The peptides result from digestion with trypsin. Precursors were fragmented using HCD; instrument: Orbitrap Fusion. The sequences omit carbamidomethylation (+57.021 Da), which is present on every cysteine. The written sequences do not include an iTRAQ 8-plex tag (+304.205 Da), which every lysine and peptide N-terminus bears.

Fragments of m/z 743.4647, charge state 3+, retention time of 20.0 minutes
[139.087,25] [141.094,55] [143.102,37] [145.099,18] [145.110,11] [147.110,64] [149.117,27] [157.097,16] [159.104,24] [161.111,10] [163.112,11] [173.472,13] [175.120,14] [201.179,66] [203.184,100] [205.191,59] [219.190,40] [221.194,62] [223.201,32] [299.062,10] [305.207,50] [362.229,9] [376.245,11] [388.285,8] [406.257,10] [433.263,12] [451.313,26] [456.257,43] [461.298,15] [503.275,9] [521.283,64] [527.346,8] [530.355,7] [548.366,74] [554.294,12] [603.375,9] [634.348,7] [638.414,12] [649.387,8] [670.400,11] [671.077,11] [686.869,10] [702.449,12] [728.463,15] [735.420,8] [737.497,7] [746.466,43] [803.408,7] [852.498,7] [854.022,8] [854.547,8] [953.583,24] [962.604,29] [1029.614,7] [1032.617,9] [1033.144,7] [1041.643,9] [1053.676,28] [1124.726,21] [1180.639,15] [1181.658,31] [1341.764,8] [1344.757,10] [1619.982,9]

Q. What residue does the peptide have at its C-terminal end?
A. Lysine (K)

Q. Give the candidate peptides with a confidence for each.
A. TDKPKPTPK
Probability: 0.99

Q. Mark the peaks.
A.
406.257,b1
451.313,y1
503.275,b2-H2O
521.283,b2
530.355,y2-H2O
548.366,y2
638.414,y6++
728.463,y4-H2O
746.466,y4
854.547,y7++
953.583,b3
1032.617,b4-H2O